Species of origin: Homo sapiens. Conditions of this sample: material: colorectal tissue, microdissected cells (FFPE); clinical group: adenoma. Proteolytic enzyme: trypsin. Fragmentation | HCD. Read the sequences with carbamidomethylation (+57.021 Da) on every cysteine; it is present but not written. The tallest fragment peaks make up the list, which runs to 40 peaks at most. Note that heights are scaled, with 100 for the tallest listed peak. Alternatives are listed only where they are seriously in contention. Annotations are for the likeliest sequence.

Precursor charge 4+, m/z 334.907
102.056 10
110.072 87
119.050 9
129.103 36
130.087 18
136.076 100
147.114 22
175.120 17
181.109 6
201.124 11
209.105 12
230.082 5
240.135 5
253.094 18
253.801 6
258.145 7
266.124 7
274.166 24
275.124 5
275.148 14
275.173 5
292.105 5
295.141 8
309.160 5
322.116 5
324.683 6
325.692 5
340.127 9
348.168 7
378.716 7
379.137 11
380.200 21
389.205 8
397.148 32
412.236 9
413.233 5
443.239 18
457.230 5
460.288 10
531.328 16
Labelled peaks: 147.11 [y1], 275.17 [y2], 412.24 [y3], 275.15 [y4^2], 324.68 [y5^2], 389.21 [y6^2], 253.09 [b2], 340.13 [b3], 397.15 [b4], 129.10 [y1-18], 130.09 [y1-17], 258.15 [y2-17], 380.20 [y6-18^2], 322.12 [b3-18], 379.14 [b4-18], 266.12 [internal HQ], 275.12 [internal HH], 102.06 [immonium E], 110.07 [immonium H], 136.08 [immonium Y]
Possible peptides:
  HDSGYEVHHQK (near certain)
Modifications: none
Formula: C57H81N19O19
Matched intensity: 70%
Protein's organism: Homo sapiens
Measured neutral mass: 1335.599 Da
Residues whose order the peaks leave open: H1-D2